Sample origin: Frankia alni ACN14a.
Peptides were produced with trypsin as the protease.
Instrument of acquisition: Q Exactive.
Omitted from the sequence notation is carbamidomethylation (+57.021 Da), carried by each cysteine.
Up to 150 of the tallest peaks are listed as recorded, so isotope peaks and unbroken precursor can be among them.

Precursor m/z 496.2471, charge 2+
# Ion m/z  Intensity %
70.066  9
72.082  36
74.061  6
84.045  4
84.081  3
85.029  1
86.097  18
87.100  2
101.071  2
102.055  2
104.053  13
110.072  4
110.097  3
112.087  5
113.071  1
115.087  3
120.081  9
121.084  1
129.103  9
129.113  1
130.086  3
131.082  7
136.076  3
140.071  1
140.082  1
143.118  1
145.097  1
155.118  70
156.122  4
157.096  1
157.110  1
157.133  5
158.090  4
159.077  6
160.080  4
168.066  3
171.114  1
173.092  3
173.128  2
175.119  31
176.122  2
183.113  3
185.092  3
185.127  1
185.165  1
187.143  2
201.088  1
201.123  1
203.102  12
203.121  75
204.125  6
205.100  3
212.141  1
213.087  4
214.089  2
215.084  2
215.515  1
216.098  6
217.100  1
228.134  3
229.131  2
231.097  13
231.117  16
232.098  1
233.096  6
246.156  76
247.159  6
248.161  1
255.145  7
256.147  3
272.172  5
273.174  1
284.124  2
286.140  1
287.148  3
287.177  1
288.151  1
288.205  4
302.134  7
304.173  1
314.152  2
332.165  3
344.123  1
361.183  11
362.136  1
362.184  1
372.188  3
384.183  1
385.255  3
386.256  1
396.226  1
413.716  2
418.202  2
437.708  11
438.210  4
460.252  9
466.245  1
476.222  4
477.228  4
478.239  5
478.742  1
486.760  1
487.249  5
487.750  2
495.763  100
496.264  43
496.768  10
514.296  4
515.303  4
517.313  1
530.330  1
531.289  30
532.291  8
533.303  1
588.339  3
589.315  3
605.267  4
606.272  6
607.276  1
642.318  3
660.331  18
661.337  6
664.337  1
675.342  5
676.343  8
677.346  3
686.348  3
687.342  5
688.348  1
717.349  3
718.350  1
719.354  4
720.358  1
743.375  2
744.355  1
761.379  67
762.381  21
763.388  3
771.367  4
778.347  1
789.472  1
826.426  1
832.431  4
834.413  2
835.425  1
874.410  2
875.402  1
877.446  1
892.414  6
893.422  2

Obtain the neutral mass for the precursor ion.
Result 990.480 Da; calc: (m/z − 1.00728) × 2.

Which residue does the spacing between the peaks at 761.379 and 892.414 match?
A gap of 131.035 fits methionine (M), residue mass 131.040.

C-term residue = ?
Arginine [R].

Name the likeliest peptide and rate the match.
VMTEAVDAR
Probability: 99%

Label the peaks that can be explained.
immonium V	72.082
immonium T	74.061
immonium E-H2O	84.045
immonium E	102.055
immonium M	104.053
immonium R-NH3	112.087
immonium R	129.113
internal-AV-CO	143.118
y1-H2O	157.110
y1-NH3	158.090
internal-AV	171.114
internal-EA-CO	173.092
y1	175.119
y1 iso1	176.122
internal-EA	201.088
internal-TE-CO	203.102
a2	203.121
a2 iso1	204.125
internal-MT-CO	205.100
internal-TE-H2O	213.087
internal-MT-H2O	215.084
y2-NH3	229.131
internal-TE	231.097
b2	231.117
internal-TE iso1	232.098
internal-MT	233.096
y2	246.156
y2 iso1	247.159
y2 iso2	248.161
internal-TEA-H2O	284.124
internal-AVD	286.140
internal-TEA	302.134
b3-H2O	314.152
b3	332.165
y3	361.183
internal-MTE	362.136
y3 iso1	362.184
y7-H2O++	372.188
y8-H2O++	437.708
y8-H2O++ iso1	438.210
y4	460.252
y5	531.289
y5 iso1	532.291
y6-H2O	642.318
y6	660.331
y6 iso1	661.337
y7-H2O	743.375
y7-NH3	744.355
y7	761.379
y7 iso1	762.381
y7 iso2	763.388
y8-H2O	874.410
y8	892.414
y8 iso1	893.422

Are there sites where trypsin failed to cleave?
Zero missed sites.